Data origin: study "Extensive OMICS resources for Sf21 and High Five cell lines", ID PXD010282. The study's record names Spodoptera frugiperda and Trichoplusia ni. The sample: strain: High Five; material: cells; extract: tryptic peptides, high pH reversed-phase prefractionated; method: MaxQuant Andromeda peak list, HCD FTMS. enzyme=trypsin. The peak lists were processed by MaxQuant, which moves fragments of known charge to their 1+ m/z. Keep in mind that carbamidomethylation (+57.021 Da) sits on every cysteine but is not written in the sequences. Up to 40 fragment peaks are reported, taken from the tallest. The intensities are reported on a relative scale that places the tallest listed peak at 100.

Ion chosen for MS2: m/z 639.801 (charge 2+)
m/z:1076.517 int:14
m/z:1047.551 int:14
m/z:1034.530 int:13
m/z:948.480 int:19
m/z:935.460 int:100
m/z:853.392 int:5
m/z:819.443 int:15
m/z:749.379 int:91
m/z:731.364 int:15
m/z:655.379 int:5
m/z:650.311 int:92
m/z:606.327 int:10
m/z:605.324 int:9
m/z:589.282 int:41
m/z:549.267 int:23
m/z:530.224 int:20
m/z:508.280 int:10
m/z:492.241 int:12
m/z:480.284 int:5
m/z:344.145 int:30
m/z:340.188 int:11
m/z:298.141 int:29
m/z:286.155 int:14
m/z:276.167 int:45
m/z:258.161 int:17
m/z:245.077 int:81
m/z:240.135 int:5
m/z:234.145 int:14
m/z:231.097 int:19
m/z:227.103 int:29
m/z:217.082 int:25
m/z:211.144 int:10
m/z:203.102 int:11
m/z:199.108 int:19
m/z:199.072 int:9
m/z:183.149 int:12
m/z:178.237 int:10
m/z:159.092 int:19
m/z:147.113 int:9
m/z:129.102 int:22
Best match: DEVWVTGTDTR (very strong)
Theoretical neutral mass: 1277.5888 Da
Intensity explained: 63%
Bond coverage: 7 of 10
Organism: Trichoplusia ni
Measured neutral mass: 1277.587 Da
Order not fixed by the main ion series: D1-E2, T8-D9, T10-R11
Marked peaks: imm(W) = 159.092, a2 = 217.082, b2 = 245.077, int VW-28 = 258.161, y2 = 276.167, int VW = 286.155, b3 = 344.145, y4 = 492.241, b4 = 530.224, y5 = 549.267, y6 = 650.311, y7-18 = 731.364, y7 = 749.379, y8 = 935.460, y9 = 1034.530